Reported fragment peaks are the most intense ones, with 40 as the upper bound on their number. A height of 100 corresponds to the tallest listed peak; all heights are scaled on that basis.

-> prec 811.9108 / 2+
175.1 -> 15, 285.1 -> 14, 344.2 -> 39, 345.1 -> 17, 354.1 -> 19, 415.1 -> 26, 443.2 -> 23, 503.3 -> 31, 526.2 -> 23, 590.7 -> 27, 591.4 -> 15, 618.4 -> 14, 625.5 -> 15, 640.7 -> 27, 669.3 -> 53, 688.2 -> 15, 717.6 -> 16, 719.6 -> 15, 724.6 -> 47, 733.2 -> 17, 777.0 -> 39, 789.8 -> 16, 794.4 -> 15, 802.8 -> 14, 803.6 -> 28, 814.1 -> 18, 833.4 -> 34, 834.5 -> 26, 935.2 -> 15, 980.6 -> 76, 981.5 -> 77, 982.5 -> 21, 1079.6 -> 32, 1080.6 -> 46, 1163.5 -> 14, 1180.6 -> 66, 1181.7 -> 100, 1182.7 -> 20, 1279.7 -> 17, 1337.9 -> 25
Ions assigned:
y1 +R 175.1
y4 +KAE 503.3
y5 +D 618.4
y6 +T 719.6
y7 +N 833.4
y8 +F 980.6
y9 +V 1079.6
y10 +T 1180.6
y10^2 590.7
y11 +V 1279.7
y12^2 +G 669.3
y13^2 +Q 733.2
b4 344.2
b5 +V 443.2
y10-17 1163.5
b6-18 526.2
precursor-18^2 802.8
Putative peptide: ASQGVTVFNTDKAER
Est. probability: 0.99
Theoretical neutral mass: 1621.8060 Da; Mass error: +0.6 ppm; Cleavages seen: 11 of 14; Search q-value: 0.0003; Protein match: DNA gyrase subunit A (gyrA, A0A1P8QMZ6); Residues: 877-891; Neutral mass: 1621.807 Da; Residues whose order the peaks leave open: A1-S2, K12-E14

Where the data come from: The specimen is from Methylorubrum extorquens PA1. Experimental condition: strain: PA1; material: bacterial cells. Digested with trypsin. Instrument: Orbitrap Fusion (fragmentation by HCD). Low-resolution MS/MS; allow 0.5 m/z on fragment masses.